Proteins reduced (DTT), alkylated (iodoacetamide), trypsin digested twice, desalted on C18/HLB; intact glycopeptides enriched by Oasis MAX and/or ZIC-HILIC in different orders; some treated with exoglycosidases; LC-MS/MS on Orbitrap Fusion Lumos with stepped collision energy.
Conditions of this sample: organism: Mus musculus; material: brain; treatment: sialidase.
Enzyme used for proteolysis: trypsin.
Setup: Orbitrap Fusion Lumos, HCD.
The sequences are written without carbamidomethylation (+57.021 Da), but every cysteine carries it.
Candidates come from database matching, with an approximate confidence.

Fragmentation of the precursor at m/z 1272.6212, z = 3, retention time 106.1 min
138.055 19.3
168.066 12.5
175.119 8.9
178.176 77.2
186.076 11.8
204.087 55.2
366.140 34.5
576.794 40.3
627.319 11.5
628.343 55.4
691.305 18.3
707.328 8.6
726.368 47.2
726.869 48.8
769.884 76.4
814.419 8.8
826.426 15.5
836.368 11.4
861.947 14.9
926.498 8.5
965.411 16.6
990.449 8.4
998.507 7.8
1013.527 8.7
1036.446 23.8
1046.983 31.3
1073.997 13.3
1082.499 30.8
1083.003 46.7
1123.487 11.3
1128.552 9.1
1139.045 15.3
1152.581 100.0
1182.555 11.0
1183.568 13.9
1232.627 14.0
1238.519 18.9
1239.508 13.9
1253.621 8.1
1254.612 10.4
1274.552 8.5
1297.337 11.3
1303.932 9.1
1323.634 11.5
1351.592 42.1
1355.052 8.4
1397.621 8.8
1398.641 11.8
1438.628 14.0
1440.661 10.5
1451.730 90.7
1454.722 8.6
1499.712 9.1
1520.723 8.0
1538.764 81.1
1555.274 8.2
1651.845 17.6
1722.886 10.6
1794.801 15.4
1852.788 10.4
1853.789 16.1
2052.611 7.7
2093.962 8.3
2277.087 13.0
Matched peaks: 1152.581 -> y11; 1451.730 -> y14; 1538.764 -> y15; 769.884 -> y15++; 628.343 -> y6; 726.869 -> y14++ iso1; 726.368 -> y14++; 1351.592 -> b12; 576.794 -> y11++; 1036.446 -> b9; 1651.845 -> y16; 965.411 -> b8; 826.426 -> y16++; 1794.801 -> b16; 861.947 -> y17++; 1232.627 -> y24++; 1438.628 -> b13; 2277.087 -> b21; 627.319 -> y12++; 836.368 -> b7; 1123.487 -> b10; 1722.886 -> y17; 175.119 -> y1; 814.419 -> y7; 707.328 -> b6; 1253.621 -> y12; 998.507 -> y9
Best hit: TLYEEAEEASDISQ(+0.98)QVANLAISPTTPGPSWPGDALR with an M+1 precursor (toss-up); TLYEEAEEASDISQQVAN(+0.98)LAISPTTPGPSWPGDALR with an M+1 precursor (toss-up)